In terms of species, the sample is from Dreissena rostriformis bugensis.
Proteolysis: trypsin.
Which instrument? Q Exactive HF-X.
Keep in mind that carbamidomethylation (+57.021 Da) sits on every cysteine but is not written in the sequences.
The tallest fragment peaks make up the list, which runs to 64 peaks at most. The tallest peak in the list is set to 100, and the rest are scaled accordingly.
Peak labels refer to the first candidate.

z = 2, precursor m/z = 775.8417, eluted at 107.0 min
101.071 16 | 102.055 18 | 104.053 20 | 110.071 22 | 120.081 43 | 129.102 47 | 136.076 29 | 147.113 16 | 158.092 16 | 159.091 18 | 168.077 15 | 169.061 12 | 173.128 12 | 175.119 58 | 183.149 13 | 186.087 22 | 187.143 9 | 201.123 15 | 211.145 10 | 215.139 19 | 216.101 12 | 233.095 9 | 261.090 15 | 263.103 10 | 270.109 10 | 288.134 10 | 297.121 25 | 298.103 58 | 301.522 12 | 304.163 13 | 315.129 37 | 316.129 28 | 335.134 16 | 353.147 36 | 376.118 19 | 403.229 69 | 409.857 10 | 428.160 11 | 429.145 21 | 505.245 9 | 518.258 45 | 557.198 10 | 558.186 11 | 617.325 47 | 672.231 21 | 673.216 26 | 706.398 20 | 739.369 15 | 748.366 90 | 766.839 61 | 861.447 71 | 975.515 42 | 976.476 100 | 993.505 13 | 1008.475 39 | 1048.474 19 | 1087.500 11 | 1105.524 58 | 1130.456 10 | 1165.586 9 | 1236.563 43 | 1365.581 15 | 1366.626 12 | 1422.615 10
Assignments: 175.119 y1 +R; 304.163 y2 +E; 403.229 y3 +V; 518.258 y4 +D; 617.325 y5 +V; 748.366 y6 +M; 861.447 y7 +L; 976.476 y8 +D; 1105.524 y9 +E; 1236.563 y10 +M; 1422.615 y12 +GE; 186.087 b2 +QG; 315.129 b3 +E; 1087.500 y9-H2O; 168.077 b2-H2O; 169.061 b2-NH3; 297.121 b3-H2O; 298.103 b3-NH3; 428.160 b4-H2O; 429.145 b4-NH3; 557.198 b5-H2O; 558.186 b5-NH3; 672.231 b6-H2O; 673.216 b6-NH3; 1130.456 b10-H2O; 101.071 a1; 158.092 a2; 766.839 prec-H2O 2+; 233.095 int(EM-CO); 261.090 int(EM); 376.118 int(MED); 102.055 imm E; 104.053 imm M
Top hit: QGEMEDLMVDVER (99%)
PTMs: none
Molecular formula: C62H103N17O25S2
Cleavages seen: 12 of 12
Measured neutral mass: 1549.669 Da
Order not fixed by the main ion series: none